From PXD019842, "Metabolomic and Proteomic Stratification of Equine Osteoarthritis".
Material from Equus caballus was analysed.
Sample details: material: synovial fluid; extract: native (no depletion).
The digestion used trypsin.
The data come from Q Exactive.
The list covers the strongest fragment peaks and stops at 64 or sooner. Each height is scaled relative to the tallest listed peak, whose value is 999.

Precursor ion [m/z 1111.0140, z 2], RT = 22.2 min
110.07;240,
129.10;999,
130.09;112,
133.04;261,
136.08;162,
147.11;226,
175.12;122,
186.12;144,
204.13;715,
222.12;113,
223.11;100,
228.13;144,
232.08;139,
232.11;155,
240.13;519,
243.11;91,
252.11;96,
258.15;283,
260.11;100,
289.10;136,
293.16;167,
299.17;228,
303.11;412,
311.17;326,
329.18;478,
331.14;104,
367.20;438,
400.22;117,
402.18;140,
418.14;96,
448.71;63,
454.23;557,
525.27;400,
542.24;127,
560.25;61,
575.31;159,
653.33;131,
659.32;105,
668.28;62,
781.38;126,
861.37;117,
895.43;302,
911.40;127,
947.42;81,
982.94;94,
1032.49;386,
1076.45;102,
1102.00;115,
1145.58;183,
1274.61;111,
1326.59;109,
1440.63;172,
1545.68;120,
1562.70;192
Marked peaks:
| m/z | ion |
|---|---|
| 147.11 | y1 |
| 204.13 | y2 |
| 367.20 | y3 |
| 454.23 | y4 |
| 525.27 | y5 |
| 653.33 | y6 |
| 781.38 | y7 |
| 895.43 | y8 |
| 1032.49 | y9 |
| 1145.58 | y10 |
| 1274.61 | y11 |
| 1562.70 | y13 |
| 911.40 | y15^2 |
| 258.15 | b2 |
| 329.18 | b3 |
| 400.22 | b4 |
| 560.25 | b5 |
| 659.32 | b6 |
| 1076.45 | b9 |
| 1326.59 | b11 |
| 1440.63 | b12 |
| 129.10 | y1-H2O |
| 130.09 | y1-NH3 |
| 186.12 | y2-H2O |
| 1545.68 | y13-NH3 |
| 240.13 | b2-H2O |
| 311.17 | b3-H2O |
| 542.24 | b5-H2O |
| 1102.00 | p-H2O^2 |
| 232.08 | int. AC(+57.02) |
| 232.11 | int. C(+57.02)V-CO |
| 243.11 | int. NQ |
| 252.11 | int. HN |
| 260.11 | int. C(+57.02)V |
| 289.10 | int. C(+57.02)Q |
| 303.11 | int. AAC(+57.02) |
| 331.14 | int. AC(+57.02)V |
| 402.18 | int. AAC(+57.02)V |
| 418.14 | int. C(+57.02)QE |
| 110.07 | immonium H |
| 133.04 | immonium C(cam) |
| 136.08 | immonium Y |
Proposed sequence: EKAAC(+57.02)VC(+57.02)QELHNQQASYGK
Est. probability: 99%
Mass error: +3.7 ppm
Share of listed intensity explained: 87%
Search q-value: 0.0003
Protein match: Serotransferrin (TF, P27425)